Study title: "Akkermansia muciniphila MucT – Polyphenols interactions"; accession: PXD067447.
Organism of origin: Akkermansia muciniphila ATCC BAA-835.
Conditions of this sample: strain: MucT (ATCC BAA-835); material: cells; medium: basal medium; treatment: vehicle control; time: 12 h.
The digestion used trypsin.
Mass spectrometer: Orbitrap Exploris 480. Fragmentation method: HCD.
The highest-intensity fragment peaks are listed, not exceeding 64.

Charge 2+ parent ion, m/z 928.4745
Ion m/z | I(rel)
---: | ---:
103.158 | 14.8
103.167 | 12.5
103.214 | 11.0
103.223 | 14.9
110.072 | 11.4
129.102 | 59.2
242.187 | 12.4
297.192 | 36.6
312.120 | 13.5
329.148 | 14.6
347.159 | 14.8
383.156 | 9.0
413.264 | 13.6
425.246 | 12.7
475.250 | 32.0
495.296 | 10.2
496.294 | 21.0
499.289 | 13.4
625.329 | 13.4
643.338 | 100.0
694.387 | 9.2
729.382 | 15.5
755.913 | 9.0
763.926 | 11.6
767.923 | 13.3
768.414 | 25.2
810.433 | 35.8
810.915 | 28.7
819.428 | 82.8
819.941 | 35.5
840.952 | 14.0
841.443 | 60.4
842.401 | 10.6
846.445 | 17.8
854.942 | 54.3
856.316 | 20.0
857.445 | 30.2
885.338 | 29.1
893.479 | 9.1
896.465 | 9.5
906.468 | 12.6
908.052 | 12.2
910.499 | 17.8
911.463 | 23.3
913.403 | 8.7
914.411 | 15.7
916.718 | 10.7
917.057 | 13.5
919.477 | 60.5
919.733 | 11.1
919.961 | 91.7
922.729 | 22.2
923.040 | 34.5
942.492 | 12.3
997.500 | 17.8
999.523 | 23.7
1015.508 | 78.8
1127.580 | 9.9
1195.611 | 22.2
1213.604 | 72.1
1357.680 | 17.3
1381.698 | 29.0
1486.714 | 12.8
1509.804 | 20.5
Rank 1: KLQETEQGTPTPAKQAE (confident, 99%)
Modifications: none; Monoisotopic mass: 1854.9323 Da; Cleavages seen: 12 of 16; Protein match: Transporter, hydrophobe/amphiphile efflux-1 (HAE1) family (Amuc_0220, B2UMB4); Organism: Akkermansia muciniphila; Neutral mass: 1854.934 Da
Fragment assignments:
* 347.159 = y3
* 475.250 = y4
* 643.338 = y6
* 841.443 = y8
* 942.492 = y9
* 999.523 = y10
* 1127.580 = y11
* 1357.680 = y13
* 1486.714 = y14
* 242.187 = b2
* 499.289 = b4
* 729.382 = b6
* 857.445 = b7
* 1015.508 = b9
* 1213.604 = b11
* 1381.698 = b13
* 1509.804 = b14
* 819.428 = b15++
* 854.942 = b16++
* 329.148 = y3-H2O
* 625.329 = y6-H2O
* 997.500 = b9-H2O
* 1195.611 = b11-H2O
* 810.433 = b15-H2O++
* 810.915 = b15-NH3++
* 846.445 = b16-NH3++
* 919.477 = parent-H2O++
* 919.961 = parent-NH3++
* 297.192 = internal PAK
* 495.296 = internal PTPAK